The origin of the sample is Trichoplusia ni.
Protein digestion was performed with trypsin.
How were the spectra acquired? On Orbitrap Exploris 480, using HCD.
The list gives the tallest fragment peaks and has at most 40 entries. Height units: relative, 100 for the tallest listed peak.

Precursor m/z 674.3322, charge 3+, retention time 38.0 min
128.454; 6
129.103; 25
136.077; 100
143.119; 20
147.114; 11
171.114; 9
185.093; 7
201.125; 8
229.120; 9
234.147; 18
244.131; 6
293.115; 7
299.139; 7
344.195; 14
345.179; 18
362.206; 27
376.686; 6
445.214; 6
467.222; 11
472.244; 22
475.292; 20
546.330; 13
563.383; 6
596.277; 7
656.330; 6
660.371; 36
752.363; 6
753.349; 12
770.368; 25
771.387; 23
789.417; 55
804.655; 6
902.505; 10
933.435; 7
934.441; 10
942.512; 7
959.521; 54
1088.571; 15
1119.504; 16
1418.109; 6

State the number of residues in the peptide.
Peptide length = 18 residues.

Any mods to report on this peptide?
No reportable modification.

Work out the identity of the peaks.
| m/z | ion |
|---|---|
| 129.103 | y1-H2O |
| 136.077 | Y immonium |
| 143.119 | internal GI-CO |
| 147.114 | y1 |
| 171.114 | internal GI |
| 185.093 | internal PS |
| 201.125 | a2 |
| 229.120 | b2 |
| 234.147 | y2 |
| 244.131 | internal DK |
| 293.115 | internal YE |
| 299.139 | internal PSN |
| 344.195 | y3-H2O |
| 345.179 | y3-NH3 |
| 362.206 | y3 |
| 376.686 | b7-H2O²⁺ |
| 467.222 | b8²⁺ |
| 472.244 | b4 |
| 475.292 | y4 |
| 546.330 | y5 |
| 656.330 | b6 |
| 660.371 | y6 |
| 752.363 | b7-H2O |
| 753.349 | b7-NH3 |
| 770.368 | b7 |
| 789.417 | y7 |
| 902.505 | y8 |
| 933.435 | b8 |
| 959.521 | y9 |
| 1088.571 | y10 |
| 1119.504 | b10 |

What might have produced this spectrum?
- LDKDPSNYEGIENAIQSK - 99%